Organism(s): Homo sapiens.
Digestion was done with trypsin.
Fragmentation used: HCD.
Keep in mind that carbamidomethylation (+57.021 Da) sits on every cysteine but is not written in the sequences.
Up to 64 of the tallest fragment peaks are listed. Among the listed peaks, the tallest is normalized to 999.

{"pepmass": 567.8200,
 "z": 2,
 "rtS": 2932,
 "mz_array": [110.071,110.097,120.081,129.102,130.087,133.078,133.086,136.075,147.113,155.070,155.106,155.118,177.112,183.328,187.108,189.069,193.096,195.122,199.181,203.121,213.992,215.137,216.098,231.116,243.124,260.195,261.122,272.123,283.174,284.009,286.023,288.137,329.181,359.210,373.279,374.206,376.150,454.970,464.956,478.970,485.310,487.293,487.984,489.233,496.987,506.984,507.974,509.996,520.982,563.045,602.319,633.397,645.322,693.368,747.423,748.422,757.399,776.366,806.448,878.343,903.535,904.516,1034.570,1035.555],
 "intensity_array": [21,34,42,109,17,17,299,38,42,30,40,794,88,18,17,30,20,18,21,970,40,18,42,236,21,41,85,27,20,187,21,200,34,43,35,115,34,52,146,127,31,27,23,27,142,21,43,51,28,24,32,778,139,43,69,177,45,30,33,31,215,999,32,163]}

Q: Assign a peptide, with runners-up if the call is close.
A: VMGVN(+0.98)PYILK
Confidence: very likely, 90%

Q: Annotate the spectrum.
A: 147.113 y1, 260.195 y2, 373.279 y3, 633.397 y5, 748.422 y6, 904.516 y8, 1035.555 y9, 231.116 b2, 288.137 b3, 129.102 y1-18, 130.087 y1-17, 203.121 a2, 189.069 int. MG, 261.122 int. PY, 272.123 int. GVN(+0.98), 374.206 int. PYI, 376.150 int. N(+0.98)PY, 487.293 int. PYIL, 489.233 int. N(+0.98)PYI, 136.075 immonium Y

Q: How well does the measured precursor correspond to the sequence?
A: The theoretical m/z is 567.8150, which gives an error of +8.8 ppm.

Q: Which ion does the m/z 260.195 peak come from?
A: m/z 260.195 is due to y2, that is, the last 2 residues (LK), charge 1+.

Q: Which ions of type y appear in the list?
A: y1, y2, y3, y5, y6, y8 and y9.

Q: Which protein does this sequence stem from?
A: Ubiquinol-cytochrome c reductase complex assembly factor 1 (UQCC1, Q9NVA1), residues 189 to 198.